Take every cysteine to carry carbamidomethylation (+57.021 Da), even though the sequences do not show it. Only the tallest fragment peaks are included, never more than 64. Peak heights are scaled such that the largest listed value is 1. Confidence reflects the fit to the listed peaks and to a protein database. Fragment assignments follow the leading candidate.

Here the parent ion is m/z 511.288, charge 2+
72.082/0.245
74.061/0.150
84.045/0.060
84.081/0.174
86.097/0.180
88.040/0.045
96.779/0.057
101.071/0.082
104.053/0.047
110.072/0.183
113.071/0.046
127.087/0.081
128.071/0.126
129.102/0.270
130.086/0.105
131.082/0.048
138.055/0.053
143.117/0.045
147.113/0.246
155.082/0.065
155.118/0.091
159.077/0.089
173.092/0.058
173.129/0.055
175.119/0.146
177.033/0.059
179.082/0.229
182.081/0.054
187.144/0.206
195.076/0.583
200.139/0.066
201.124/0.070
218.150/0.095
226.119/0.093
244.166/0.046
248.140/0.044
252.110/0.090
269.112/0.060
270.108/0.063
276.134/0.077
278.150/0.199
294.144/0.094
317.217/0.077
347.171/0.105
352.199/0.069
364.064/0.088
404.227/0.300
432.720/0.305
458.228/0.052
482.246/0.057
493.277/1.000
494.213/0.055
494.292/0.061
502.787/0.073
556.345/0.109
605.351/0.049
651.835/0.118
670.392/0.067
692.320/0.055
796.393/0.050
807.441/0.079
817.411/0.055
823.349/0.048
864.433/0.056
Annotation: 72.082 -> imm(V), 74.061 -> a1, 84.081 -> imm(K-NH3), 86.097 -> imm(L/I), 110.072 -> imm(H), 129.102 -> y1-H2O, 130.086 -> y1-NH3, 147.113 -> y1, 187.144 -> a2, 352.199 -> b3, 404.227 -> y7 2+, 556.345 -> y5, 670.392 -> y6, 807.441 -> y7
Interpretation: TIHNPNVVK 0.90
Elemental formula: C45H76N14O13
Calculated monoisotopic mass: 1020.5716 Da
Explained intensity: 31%
Measured neutral mass: 1020.561 Da
Specificity: one end was not made by the enzyme
Order not fixed by the main ion series: T1-I2, P5-V8

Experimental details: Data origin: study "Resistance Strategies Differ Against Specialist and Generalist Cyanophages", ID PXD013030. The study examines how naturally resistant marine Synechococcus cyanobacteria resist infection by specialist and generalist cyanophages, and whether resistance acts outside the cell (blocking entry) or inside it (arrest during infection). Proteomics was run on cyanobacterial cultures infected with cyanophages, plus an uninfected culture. Cleavage enzyme: trypsin. For these measurements the instrument was Q Exactive and fragmentation was done by HCD.